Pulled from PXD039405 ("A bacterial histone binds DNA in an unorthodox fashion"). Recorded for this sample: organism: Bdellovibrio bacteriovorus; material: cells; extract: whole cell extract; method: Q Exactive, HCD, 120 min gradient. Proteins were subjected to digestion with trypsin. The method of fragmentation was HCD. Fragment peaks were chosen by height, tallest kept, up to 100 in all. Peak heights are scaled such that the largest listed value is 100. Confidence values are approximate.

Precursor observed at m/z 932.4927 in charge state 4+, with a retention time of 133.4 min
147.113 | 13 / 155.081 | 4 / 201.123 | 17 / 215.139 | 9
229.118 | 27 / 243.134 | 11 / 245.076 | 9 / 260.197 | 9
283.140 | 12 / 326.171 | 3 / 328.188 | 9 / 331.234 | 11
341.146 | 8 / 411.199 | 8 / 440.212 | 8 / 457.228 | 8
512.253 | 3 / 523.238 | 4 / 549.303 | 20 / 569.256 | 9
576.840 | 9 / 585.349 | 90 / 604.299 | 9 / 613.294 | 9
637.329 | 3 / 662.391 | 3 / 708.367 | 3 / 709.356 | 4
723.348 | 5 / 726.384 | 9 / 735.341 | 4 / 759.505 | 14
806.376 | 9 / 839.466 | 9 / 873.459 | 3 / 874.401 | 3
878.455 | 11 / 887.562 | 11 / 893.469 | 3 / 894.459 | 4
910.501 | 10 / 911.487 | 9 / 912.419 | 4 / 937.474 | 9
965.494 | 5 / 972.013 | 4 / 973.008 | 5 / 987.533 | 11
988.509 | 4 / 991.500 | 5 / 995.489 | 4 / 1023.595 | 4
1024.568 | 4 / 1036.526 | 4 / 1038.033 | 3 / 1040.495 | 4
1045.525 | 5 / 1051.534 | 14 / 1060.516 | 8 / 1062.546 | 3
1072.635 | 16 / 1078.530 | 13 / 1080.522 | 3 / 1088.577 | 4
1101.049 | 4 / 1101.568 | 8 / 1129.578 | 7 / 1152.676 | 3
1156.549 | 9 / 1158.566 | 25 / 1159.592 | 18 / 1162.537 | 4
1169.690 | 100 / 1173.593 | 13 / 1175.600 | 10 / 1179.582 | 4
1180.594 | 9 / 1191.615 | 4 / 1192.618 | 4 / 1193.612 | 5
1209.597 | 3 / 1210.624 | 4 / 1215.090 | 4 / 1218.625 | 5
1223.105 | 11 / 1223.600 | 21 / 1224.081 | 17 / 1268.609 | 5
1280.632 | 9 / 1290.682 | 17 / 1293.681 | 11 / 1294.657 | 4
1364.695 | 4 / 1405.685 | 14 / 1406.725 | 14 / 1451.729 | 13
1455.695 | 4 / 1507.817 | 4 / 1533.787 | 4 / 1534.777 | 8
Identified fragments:
147.11: y1
260.20: y2
331.23: y3
759.51: y7
887.56: y8
1072.64: y10
1169.69: y11
585.35: y11++
229.12: b2
328.19: b3
457.23: b4
604.30: b5
735.34: b6
806.38: b7
991.50: b8
1078.53: b9
1191.62: b10
1290.68: b11
1405.69: b12
1533.79: b13
937.47: b16++
1051.53: b18++
1101.05: b19++
1158.57: b20++
1223.11: b21++
1152.68: y11-NH3
576.84: y11-NH3++
1088.58: y20-H2O++
1210.62: y22-NH3++
1060.52: b9-H2O
1173.59: b10-H2O
637.33: b11-NH3++
201.12: a2
155.08: internal PG
215.14: internal TL
243.13: internal EI
245.08: internal DE
283.14: internal PGQ
341.15: internal PEN
411.20: internal PGQQ
440.21: internal PENV
569.26: internal PENVE
613.29: internal PGQQTT
1192.62: b10 isotope
1193.61: b10 2nd isotope
1223.60: b21++ isotope
Suggested sequence: DLVEFMAK[+57.0215]SLVDKPENVEVDEIPGQQTTLLALK (prob. 90%)
Mods: carbamidomethylation on K8
Elemental formula: C165H272N40O55S
Share of listed intensity explained: 64%
Backbone bonds with an ion: 24 of 32
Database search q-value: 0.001
Neutral mass: 3725.942 Da